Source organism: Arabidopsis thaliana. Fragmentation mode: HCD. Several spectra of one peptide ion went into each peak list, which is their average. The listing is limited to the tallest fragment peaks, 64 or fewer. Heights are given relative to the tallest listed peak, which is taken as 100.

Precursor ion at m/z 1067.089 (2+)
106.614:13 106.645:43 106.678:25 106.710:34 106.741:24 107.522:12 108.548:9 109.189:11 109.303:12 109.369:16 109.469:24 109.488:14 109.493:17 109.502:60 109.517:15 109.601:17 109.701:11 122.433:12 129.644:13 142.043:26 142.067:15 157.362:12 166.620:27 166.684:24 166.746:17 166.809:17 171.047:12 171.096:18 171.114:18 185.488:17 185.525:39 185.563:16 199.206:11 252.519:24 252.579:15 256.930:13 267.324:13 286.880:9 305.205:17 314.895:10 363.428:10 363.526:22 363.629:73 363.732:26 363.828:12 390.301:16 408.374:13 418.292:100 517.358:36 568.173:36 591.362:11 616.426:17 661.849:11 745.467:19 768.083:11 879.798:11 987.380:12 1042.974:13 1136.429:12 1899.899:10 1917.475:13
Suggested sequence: (+304.21)-IVVELIVPVAC(+57.02)EQGM(+15.99)R - 90%
PTMs: an iTRAQ 8-plex tag on the N-terminus, carbamidomethylation on C11 and oxidation on M15 | Molecular formula: C86[13C]7H161N24[15N]O27S2 | Theoretical neutral mass: 2132.1640 Da | Bond coverage: 4 of 15
Peak assignments:
106.614 13 ?
106.645 43 ?
106.678 25 ?
106.710 34 ?
106.741 24 ?
107.522 12 ?
108.548 9 ?
109.189 11 ?
109.303 12 ?
109.369 16 ?
109.469 24 ?
109.488 14 ?
109.493 17 ?
109.502 60 ?
109.517 15 ?
109.601 17 ?
109.701 11 ?
122.433 12 ?
129.644 13 ?
142.043 26 ?
142.067 15 ?
157.362 12 ?
166.620 27 ?
166.684 24 ?
166.746 17 ?
166.809 17 ?
171.047 12 ?
171.096 18 ?
171.114 18 ?
185.488 17 ?
185.525 39 ?
185.563 16 ?
199.206 11 ?
252.519 24 ?
252.579 15 ?
256.930 13 ?
267.324 13 ?
286.880 9 ?
305.205 17 ?
314.895 10 ?
363.428 10 ?
363.526 22 ?
363.629 73 ?
363.732 26 ?
363.828 12 ?
390.301 16 a1
408.374 13 ?
418.292 100 b1
517.358 36 b2
568.173 36 ?
591.362 11 ?
616.426 17 b3
661.849 11 ?
745.467 19 b4
768.083 11 ?
879.798 11 ?
987.380 12 ?
1042.974 13 ?
1136.429 12 ?
1899.899 10 ?
1917.475 13 ?